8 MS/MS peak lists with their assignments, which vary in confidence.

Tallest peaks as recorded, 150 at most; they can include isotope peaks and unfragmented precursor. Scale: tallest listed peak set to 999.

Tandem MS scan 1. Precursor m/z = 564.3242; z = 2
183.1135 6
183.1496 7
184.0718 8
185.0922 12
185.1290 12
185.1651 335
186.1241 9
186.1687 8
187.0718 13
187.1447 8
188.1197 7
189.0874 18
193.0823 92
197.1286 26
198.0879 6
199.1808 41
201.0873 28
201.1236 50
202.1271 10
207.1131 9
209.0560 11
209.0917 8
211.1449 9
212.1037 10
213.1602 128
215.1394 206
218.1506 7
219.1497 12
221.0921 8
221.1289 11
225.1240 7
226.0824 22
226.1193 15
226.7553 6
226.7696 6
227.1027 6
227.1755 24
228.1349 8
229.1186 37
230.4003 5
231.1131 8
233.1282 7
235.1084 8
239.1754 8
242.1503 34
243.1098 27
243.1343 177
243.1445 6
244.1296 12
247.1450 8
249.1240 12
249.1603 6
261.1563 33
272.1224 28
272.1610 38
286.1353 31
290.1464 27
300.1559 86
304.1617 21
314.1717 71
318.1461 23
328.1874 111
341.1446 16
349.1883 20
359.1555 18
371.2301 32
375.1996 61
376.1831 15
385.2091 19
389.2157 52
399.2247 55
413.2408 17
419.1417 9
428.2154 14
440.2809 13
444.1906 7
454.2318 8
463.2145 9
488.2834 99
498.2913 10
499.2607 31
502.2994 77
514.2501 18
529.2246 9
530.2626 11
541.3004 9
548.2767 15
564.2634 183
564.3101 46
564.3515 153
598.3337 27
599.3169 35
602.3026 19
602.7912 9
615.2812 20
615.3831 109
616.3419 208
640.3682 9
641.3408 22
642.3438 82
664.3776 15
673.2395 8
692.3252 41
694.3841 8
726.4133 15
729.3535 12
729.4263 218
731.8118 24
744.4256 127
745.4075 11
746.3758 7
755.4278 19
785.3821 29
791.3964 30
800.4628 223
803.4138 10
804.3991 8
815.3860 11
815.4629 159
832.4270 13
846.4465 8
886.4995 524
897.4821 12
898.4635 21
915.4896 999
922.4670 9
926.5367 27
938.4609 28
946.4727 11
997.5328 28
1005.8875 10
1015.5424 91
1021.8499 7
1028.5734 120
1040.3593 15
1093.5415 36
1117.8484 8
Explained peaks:
- y8, 915.4896
- a2, 185.1651
- y7, 800.4628
- y6, 729.4263
- y5, 616.3419
- b2, 213.1602
- y9, 1028.5734
- b3, 328.1874
- y4, 488.2834
- internal-LDA, 300.1559
- internal-LAE, 314.1717
- y3, 375.1996
- b4, 399.2247
- internal-LD-CO, 201.1236
- internal-LD, 229.1186
- y5-NH3, 599.3169
- internal-LQ, 242.1503
- a4, 371.2301
- internal-AE, 201.0873
- y5-H2O, 598.3337
- y2, 304.1617
- y8-NH3, 898.4635
- internal-LDAL, 413.2408
- internal-DALQ, 428.2154
- internal-DA, 187.0718
- y8-H2O, 897.4821
- internal-AL, 185.1290
- internal-LD-CO M+1, 202.1271
- b6, 640.3682
- a2 M+1, 186.1687
Best candidate: VLDALQLAER
ID confidence: 0.99
Monoisotopic mass: 1126.6346 Da
Intensity explained: 47%
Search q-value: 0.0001
Taxon: Saccharomyces cerevisiae

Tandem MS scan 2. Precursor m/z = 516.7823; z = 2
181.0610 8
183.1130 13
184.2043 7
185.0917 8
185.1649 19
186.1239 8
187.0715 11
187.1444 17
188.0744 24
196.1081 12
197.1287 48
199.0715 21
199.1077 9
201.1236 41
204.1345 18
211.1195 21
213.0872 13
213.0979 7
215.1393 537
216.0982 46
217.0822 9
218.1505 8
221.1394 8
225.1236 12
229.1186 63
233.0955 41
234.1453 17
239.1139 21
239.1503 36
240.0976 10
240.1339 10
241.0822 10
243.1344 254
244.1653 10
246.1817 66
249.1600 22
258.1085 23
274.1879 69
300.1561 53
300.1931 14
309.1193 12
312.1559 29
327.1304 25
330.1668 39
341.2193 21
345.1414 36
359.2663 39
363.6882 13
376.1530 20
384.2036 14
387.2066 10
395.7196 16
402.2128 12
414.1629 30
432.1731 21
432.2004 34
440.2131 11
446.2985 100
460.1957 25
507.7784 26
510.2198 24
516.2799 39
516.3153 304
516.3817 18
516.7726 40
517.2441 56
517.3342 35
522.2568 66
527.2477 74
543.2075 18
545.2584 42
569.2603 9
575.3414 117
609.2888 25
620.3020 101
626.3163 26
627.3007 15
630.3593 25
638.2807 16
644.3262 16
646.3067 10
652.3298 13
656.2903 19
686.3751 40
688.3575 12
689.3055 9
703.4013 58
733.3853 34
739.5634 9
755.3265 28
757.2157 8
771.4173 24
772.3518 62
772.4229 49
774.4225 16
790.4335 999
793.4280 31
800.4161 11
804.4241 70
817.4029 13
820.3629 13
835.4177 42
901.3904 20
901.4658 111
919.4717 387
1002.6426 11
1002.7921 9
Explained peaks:
- y7, 790.4335
- a2, 215.1393
- y8, 919.4717
- b2, 243.1344
- y5, 575.3414
- y8-H2O, 901.4658
- y4, 446.2985
- y2, 246.1817
- y6, 703.4013
- y7-H2O, 772.4229
- internal-SQ, 216.0982
- internal-SL, 201.1236
- y6-NH3, 686.3751
- y3, 359.2663
- b3, 330.1668
- internal-ESQ, 345.1414
- b3-H2O, 312.1559
- precursor-H2O^2, 507.7784
- internal-ESQ-H2O, 327.1304
- internal-QE, 258.1085
- internal-SQES, 432.1731
- internal-ES-H2O, 199.0715
- b6-H2O, 656.2903
- y7^2, 395.7196
- internal-SLV, 300.1931
- internal-SL-H2O, 183.1130
- b2-H2O, 225.1236
- b4-H2O, 440.2131
- internal-QE-H2O, 240.0976
- y7-NH3^2, 387.2066
- b5-H2O, 569.2603
- internal-ES, 217.0822
Best candidate: LESQESLVK
ID confidence: 0.99
Monoisotopic mass: 1031.5499 Da
Intensity explained: 60%
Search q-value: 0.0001
Taxon: Saccharomyces cerevisiae

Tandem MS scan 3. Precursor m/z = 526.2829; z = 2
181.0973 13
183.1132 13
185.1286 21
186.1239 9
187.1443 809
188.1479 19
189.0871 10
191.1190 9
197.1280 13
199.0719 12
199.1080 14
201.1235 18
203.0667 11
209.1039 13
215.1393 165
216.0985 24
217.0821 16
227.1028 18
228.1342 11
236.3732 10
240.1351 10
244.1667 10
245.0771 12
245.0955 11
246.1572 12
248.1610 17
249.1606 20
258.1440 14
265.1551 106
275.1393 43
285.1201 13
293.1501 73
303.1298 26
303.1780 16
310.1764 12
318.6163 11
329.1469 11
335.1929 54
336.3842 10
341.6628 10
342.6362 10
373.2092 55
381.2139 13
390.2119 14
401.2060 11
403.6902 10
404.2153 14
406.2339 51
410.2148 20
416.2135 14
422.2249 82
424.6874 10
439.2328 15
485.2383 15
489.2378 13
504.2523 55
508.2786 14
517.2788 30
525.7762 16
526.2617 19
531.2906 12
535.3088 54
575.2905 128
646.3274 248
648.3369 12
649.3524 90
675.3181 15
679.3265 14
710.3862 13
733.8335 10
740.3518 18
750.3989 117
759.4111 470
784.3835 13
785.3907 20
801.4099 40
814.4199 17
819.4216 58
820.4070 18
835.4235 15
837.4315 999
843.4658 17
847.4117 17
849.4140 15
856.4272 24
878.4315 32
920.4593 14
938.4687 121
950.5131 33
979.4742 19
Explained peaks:
- y8, 837.4315
- a2, 187.1443
- b2, 215.1393
- y7, 750.3989
- y6, 649.3524
- y4, 422.2249
- y8-H2O, 819.4216
- y3, 335.1929
- y5, 535.3088
- y9, 950.5131
- precursor-H2O^2, 517.2788
- internal-STN, 303.1298
- internal-TN, 216.0985
- y8-H2O^2, 410.2148
- a2 M+1, 188.1479
- y8-NH3, 820.4070
- internal-LS, 201.1235
- y2, 248.1610
- internal-LSTN, 416.2135
- y4-H2O, 404.2153
- internal-LS-H2O, 183.1132
- internal-STN-H2O, 285.1201
- b2-H2O, 197.1280
- internal-NL, 228.1342
- internal-ST, 189.0871
Best candidate: TLSTNLSSTK
ID confidence: 0.99
Monoisotopic mass: 1050.5557 Da
Intensity explained: 56%
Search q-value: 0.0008
Taxon: Saccharomyces cerevisiae

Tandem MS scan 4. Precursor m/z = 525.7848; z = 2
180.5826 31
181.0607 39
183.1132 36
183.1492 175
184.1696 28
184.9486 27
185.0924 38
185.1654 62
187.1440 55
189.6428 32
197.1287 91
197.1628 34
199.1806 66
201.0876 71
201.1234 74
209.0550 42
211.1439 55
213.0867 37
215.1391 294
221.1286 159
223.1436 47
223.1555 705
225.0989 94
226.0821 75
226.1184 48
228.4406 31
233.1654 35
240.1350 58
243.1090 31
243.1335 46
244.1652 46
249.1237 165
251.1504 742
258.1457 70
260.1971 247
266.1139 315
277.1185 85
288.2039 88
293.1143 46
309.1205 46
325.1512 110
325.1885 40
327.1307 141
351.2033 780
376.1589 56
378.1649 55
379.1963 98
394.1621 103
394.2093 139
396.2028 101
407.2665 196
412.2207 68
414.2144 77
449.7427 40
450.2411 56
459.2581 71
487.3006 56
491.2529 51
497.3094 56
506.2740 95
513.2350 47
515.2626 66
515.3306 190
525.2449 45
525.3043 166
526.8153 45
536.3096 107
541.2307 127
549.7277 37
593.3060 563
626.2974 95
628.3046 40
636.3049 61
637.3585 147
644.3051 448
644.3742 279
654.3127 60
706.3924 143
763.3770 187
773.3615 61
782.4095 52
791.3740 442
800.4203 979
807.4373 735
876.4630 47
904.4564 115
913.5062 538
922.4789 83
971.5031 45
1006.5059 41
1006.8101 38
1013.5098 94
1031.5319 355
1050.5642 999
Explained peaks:
- precursor, 1050.5642
- y6, 800.4203
- b2, 251.1504
- a2, 223.1555
- y7, 913.5062
- b5, 644.3051
- b6, 791.3740
- y2, 260.1971
- y3, 407.2665
- a6, 763.3770
- y5, 637.3585
- internal-YTEF, 541.2307
- b7, 904.4564
- y4, 536.3096
- internal-YTE, 394.1621
- b3-H2O, 396.2028
- b5-H2O, 626.2974
- b3, 414.2144
- b4, 515.2626
- b6-H2O, 773.3615
- internal-TEF, 378.1649
- y6-H2O, 782.4095
- internal-TEFL, 491.2529
- a7, 876.4630
Best candidate: HLYTEFLK
ID confidence: 0.99
Monoisotopic mass: 1049.5546 Da
Intensity explained: 47%
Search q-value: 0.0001
Taxon: Saccharomyces cerevisiae

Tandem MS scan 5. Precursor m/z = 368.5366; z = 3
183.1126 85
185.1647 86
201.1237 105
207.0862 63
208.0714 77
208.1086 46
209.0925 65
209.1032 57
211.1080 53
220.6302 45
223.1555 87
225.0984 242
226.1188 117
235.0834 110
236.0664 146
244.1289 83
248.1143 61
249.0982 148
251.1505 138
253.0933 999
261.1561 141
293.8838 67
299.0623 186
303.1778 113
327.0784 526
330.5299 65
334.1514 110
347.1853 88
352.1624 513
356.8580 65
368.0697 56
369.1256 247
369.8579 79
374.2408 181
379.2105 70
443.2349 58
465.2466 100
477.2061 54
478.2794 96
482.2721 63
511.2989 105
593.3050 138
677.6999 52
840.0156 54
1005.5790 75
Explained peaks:
- b2, 253.0933
- b3, 352.1624
- a2, 225.0984
- y3, 374.2408
- y2, 261.1561
- internal-HL, 251.1505
- b5, 593.3050
- b3-H2O, 334.1514
- b2-H2O, 235.0834
- y4, 511.2989
- b4, 465.2466
- internal-HVLQ, 478.2794
- internal-HL-CO, 223.1555
- y2-NH3, 244.1289
- internal-LQH, 379.2105
Best candidate: DHVLQHLNK
ID confidence: 0.99
Monoisotopic mass: 1102.5883 Da
Intensity explained: 51%
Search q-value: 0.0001

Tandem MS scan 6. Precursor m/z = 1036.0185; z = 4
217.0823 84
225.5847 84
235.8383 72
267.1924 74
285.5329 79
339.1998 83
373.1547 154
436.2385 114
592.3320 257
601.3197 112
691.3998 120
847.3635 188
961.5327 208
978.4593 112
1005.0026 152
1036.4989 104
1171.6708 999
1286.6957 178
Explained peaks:
- y12, 1171.6708
- y6, 592.3320
- y10, 961.5327
- b8, 847.3635
- y13, 1286.6957
- internal-PM[Oxidation]Q, 373.1547
- y7, 691.3998
- y4, 436.2385
- b2, 217.0823
Best candidate: DTLNAM[Oxidation]NAPLQGYPTELFPM[Oxidation]QLYTLDPLGNVVGVTSTK
ID confidence: 0.60
Could also be: something unlisted (prob. 0.40)

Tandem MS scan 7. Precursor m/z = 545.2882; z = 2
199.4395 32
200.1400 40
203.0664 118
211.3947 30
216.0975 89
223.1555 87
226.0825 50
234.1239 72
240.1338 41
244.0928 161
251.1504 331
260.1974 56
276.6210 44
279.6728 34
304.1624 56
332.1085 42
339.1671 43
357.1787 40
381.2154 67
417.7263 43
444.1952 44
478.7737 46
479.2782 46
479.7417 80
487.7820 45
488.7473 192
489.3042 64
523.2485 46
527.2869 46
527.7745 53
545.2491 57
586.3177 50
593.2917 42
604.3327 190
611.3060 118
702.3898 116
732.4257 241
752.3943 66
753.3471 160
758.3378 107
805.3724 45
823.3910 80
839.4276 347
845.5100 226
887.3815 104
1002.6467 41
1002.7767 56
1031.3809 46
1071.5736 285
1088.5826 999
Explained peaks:
- y7, 839.4276
- b2, 251.1504
- y8^2, 488.7473
- a2, 223.1555
- y8-H2O^2, 479.7417
- y6, 752.3943
Best candidate: LHSLSNYQK
ID confidence: 0.90
Monoisotopic mass: 1088.5615 Da
Intensity explained: 20%
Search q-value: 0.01
Taxon: Saccharomyces cerevisiae

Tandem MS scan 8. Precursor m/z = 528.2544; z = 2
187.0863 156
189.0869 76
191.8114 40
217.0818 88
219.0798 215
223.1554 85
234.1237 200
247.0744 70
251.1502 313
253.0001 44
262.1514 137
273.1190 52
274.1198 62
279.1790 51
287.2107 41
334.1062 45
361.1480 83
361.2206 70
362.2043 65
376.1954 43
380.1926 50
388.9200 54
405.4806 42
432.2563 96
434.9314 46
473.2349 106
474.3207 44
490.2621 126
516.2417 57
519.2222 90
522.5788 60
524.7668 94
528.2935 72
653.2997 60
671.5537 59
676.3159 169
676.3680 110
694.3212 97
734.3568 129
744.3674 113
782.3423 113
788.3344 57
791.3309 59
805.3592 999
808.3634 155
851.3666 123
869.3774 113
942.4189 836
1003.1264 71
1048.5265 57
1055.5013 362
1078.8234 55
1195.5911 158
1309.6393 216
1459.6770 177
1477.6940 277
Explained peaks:
- y6, 805.3592
- y7, 942.4189
- precursor, 1055.5013
- b2, 251.1502
- y5, 676.3159
- y2, 262.1514
- a2, 223.1554
- y6-NH3, 788.3344
- b3, 380.1926
- y3, 376.1954
Best candidate: LHENWNSR
ID confidence: 0.99
Monoisotopic mass: 1054.4944 Da
Intensity explained: 41%
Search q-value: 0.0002
Taxon: Saccharomyces cerevisiae

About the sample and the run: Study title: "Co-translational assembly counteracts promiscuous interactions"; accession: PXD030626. In terms of species, the sample is from Saccharomyces cerevisiae. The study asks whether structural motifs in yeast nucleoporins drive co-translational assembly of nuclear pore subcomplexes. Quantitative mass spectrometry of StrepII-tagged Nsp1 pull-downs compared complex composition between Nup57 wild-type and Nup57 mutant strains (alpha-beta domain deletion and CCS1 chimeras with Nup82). The digestion used trypsin. Mass spectrometer: Orbitrap Fusion Lumos. Multiply charged fragments may be listed at their singly charged m/z, since the data were charge-deconvoluted.